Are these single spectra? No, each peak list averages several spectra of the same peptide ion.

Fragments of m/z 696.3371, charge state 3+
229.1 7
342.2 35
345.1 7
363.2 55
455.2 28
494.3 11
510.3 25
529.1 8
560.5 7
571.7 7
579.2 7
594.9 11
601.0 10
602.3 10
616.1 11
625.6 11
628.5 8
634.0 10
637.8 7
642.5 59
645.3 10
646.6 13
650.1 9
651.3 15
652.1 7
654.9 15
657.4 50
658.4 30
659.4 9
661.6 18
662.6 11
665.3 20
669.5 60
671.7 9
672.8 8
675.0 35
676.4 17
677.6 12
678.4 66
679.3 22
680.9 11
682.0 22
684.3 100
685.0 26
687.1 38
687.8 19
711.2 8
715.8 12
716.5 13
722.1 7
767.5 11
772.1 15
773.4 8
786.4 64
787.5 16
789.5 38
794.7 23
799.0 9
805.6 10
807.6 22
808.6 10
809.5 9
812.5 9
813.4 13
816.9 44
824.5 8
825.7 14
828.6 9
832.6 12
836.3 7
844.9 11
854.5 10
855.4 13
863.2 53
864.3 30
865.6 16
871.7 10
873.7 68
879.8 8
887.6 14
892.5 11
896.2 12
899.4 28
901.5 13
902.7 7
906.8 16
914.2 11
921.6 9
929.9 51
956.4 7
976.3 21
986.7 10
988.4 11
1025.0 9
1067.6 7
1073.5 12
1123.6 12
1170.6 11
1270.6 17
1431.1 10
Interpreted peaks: 229.1 b2, 342.2 b3, 345.1 y3-H2O, 363.2 y3, 455.2 b4, 510.3 y4, 594.9 b11++, 642.5 b12-H2O++, 651.3 b12++, 657.4 y5, 715.8 b13++, 786.4 y6, 787.5 y6 M+1, 789.5 b14++, 816.9 y14++, 863.2 b15++, 873.7 y15++, 899.4 y7, 929.9 y16++, 1073.5 y9, 1170.6 b11-H2O
Leading candidate: NNILPFEDASSLEFFSEK (0.99)
Chemical formula: C95H139N21O32; Explained intensity: 36%; From protein: Ribosome production factor 2 homolog (SPAC926.08c, Q9UUG1)

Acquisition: Species: Schizosaccharomyces pombe. Peptide fragmentation: CID. Fragment tolerance: 0.5 m/z.